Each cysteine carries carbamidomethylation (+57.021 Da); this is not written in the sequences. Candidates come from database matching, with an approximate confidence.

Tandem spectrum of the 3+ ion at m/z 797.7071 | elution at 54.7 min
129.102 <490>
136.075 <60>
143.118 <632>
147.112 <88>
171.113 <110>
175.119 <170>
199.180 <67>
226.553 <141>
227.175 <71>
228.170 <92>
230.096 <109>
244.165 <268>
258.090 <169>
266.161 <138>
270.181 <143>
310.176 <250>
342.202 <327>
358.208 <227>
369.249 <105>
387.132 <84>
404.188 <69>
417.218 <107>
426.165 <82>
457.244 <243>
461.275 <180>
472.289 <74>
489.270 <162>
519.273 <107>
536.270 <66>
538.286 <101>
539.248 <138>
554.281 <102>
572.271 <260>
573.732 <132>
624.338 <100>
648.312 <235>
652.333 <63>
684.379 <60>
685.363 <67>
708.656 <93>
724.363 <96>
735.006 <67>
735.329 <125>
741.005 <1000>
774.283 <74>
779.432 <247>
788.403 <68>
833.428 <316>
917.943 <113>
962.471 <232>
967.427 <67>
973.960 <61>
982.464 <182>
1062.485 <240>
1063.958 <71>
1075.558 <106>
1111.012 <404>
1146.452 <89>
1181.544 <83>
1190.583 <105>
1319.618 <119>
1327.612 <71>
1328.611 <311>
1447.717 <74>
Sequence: GLPCENCLKEDIEGKEALCR
Est. probability: 99%
Molecular formula: C97H163N29O35S3; Calculated monoisotopic mass: 2390.1029 Da; Precursor mass error: -1.4 ppm; Matched intensity: 44%; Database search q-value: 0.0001; Protein: Reverse gyrase (rgy, H9UDK4); Residues: 34-53; Organism: Fervidobacterium pennivorans
Labelled peaks: {"y1": 175.119, "y4": 519.273, "y5": 648.312, "y7": 833.428, "y7 2+": 417.218, "y8": 962.471, "y9": 1075.558, "y9 2+": 538.286, "y10": 1190.583, "y11": 1319.618, "y12": 1447.717, "y12 2+": 724.363, "y15 2+": 917.943, "y16 2+": 982.464, "y17 2+": 1062.485, "y17 3+": 708.656, "y18 2+": 1111.012, "y18 3+": 741.005, "b2": 171.113, "a2": 143.118, "int(PCE)": 387.132}

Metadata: Species: Fervidobacterium pennivorans DSM 9078. Conditions of this sample: strain: DSM 9078; genome: CP003260. The protease here was trypsin. Measured on Orbitrap Exploris 480.